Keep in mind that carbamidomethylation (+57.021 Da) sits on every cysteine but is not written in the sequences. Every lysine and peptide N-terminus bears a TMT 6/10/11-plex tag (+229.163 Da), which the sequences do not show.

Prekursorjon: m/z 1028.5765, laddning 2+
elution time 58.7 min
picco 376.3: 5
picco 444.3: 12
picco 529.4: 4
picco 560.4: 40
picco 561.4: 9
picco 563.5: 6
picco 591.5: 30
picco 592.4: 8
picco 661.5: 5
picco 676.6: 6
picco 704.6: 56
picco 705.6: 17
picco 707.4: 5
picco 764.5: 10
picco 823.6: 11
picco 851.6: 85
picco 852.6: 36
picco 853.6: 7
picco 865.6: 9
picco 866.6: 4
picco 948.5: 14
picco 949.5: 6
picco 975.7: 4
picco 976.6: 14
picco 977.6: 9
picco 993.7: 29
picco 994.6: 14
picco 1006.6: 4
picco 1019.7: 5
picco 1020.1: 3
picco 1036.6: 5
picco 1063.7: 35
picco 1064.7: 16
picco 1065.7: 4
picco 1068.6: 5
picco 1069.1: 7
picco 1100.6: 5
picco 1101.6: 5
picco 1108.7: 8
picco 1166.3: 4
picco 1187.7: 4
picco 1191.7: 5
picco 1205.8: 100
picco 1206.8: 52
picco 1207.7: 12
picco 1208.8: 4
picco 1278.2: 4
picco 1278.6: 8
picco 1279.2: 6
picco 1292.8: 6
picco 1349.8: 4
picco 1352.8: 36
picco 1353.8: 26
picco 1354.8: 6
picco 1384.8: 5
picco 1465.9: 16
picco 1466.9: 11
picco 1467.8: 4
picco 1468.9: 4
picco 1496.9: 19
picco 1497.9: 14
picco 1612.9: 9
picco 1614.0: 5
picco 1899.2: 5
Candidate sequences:
#1 TLFLFPN[+0.9840]QTGFPSK [99%]
Chemical formula: C93[13C]8H152N18[15N]2O25
Error: -3.0 ppm
Matched intensity: 88%
Bond coverage: 11 of 13
Source protein: Brevican core protein (Bcan, Q61361)
Position in protein: 330-343
Neutral mass: 2055.138 Da
What each peak is: 376.3 (y1) | 560.4 (y3) | 707.4 (y4) | 764.5 (y5) | 865.6 (y6) | 993.7 (y7) | 1108.7 (y8) | 1205.8 (y9) | 1352.8 (y10) | 1465.9 (y11) | 1612.9 (y12) | 444.3 (b2) | 591.5 (b3) | 704.6 (b4) | 851.6 (b5) | 948.5 (b6) | 1063.7 (b7) | 1191.7 (b8) | 1292.8 (b9) | 1349.8 (b10) | 1496.9 (b11) | 975.7 (y7-H2O) | 976.6 (y7-NH3) | 1187.7 (y9-H2O) | 563.5 (a3) | 676.6 (a4) | 823.6 (a5) | 1019.7 (precursor-H2O²⁺) | 561.4 (y3 iso1) | 592.4 (b3 iso1) | 705.6 (b4 iso1) | 852.6 (b5 iso1) | 866.6 (y6 iso1) | 949.5 (b6 iso1) | 977.6 (y7-NH3 iso1) | 994.6 (y7 iso1) | 1064.7 (b7 iso1) | 1206.8 (y9 iso1) | 1353.8 (y10 iso1) | 1466.9 (y11 iso1) | 1497.9 (b11 iso1) | 1614.0 (y12 iso1)

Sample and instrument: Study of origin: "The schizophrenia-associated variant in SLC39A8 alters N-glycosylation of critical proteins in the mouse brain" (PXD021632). Sampled organism(s): Mus musculus. Recorded for this sample: material: cerebral cortex; time: adult; extract: N-glycopeptides (HILIC and multi-lectin enrichment, PNGase F deglycosylated); fraction: 15. Proteins were cut into peptides with trypsin. Tandem mass spectra were obtained on Orbitrap Fusion Lumos by means of CID fragmentation. Fragment tolerance: 0.5 m/z.